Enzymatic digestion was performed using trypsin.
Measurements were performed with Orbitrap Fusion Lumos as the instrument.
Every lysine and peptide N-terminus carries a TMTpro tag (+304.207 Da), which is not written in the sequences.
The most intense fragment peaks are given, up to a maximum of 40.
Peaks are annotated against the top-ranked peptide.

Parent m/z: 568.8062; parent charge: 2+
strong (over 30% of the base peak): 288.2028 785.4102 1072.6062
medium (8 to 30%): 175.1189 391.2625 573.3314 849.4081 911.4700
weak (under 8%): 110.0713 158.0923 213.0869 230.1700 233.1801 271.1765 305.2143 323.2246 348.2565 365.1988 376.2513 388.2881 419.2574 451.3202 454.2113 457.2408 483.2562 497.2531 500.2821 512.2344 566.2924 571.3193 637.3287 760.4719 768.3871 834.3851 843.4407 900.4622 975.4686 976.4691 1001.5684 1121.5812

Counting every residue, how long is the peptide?
7 residues in total.

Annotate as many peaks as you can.
175.1189	y1
288.2028	y2
500.2821	y4
571.3193	y5
419.2574	b1
566.2924	b2
637.3287	b3
849.4081	b5
158.0923	y1-NH3
271.1765	y2-NH3
483.2562	y4-NH3
573.3314	b3-CH4SO
785.4102	b5-CH4SO
391.2625	a1
213.0869	internal PD
305.2143	whole tag

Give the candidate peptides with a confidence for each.
NM(ox)APDLR
Estimated confidence: 0.98

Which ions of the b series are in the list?
b1, b2, b3 and b5.